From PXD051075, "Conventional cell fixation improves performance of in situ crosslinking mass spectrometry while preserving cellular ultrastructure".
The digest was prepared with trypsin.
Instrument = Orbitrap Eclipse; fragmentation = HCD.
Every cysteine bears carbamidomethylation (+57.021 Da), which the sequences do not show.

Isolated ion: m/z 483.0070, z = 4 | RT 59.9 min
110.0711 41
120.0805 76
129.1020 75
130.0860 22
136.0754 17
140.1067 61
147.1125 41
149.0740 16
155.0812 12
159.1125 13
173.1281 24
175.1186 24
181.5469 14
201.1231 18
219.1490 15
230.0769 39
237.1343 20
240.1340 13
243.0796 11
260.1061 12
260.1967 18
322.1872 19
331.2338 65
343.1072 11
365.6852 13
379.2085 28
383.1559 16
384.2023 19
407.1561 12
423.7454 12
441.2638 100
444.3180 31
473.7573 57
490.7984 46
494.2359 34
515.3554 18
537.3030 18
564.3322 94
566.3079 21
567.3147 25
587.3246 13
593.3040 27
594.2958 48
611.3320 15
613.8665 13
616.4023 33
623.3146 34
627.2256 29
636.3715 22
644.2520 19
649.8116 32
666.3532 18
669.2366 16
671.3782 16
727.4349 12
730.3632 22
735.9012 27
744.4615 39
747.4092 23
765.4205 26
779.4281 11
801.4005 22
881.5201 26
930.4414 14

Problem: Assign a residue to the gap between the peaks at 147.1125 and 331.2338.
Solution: A gap of 184.1213 fits lysine (K) with propionylation, residue mass 184.1212.

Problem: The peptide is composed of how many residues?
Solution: Length: 16 residues.

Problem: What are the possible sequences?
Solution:
1) NDTKEDVFVHQTAIK[Propionyl]K (confidence 0.90)

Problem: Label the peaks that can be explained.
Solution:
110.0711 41 immonium H
120.0805 76 immonium F
129.1020 75 y1-H2O
130.0860 22 y1-NH3
136.0754 17 unassigned
140.1067 61 unassigned
147.1125 41 y1
149.0740 16 unassigned
155.0812 12 unassigned
159.1125 13 unassigned
173.1281 24 unassigned
175.1186 24 unassigned
181.5469 14 unassigned
201.1231 18 unassigned
219.1490 15 unassigned
230.0769 39 b2
237.1343 20 internal VH
240.1340 13 unassigned
243.0796 11 unassigned
260.1061 12 unassigned
260.1967 18 unassigned
322.1872 19 unassigned
331.2338 65 y2
343.1072 11 unassigned
365.6852 13 unassigned
379.2085 28 unassigned
383.1559 16 unassigned
384.2023 19 internal FVH
407.1561 12 unassigned
423.7454 12 unassigned
441.2638 100 y7++
444.3180 31 y3
473.7573 57 unassigned
490.7984 46 y8++
494.2359 34 unassigned
515.3554 18 y4
537.3030 18 unassigned
564.3322 94 y9++
566.3079 21 unassigned
567.3147 25 y14+++
587.3246 13 unassigned
593.3040 27 unassigned
594.2958 48 unassigned
611.3320 15 unassigned
613.8665 13 y10++
616.4023 33 y5
623.3146 34 unassigned
627.2256 29 unassigned
636.3715 22 unassigned
644.2520 19 unassigned
649.8116 32 unassigned
666.3532 18 unassigned
669.2366 16 unassigned
671.3782 16 y11++
727.4349 12 y6-NH3
730.3632 22 unassigned
735.9012 27 y12++
744.4615 39 y6
747.4092 23 unassigned
765.4205 26 unassigned
779.4281 11 unassigned
801.4005 22 unassigned
881.5201 26 y7
930.4414 14 unassigned

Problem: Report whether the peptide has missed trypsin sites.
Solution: Count: 1. Location: after K4.

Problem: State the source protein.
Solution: Y-box-binding protein 1 (YBX1, P67809, Homo sapiens), residues 78 to 93; the same sequence is also encoded elsewhere (other genes: 1).

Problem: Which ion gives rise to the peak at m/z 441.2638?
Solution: mz=441.2638; ion=y7++; description=the last 7 residues (HQTAIKK), charge 2+

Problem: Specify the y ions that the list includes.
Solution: y1, y2, y3, y4, y5, y6, y7, y8, y9, y10, y11, y12 and y14.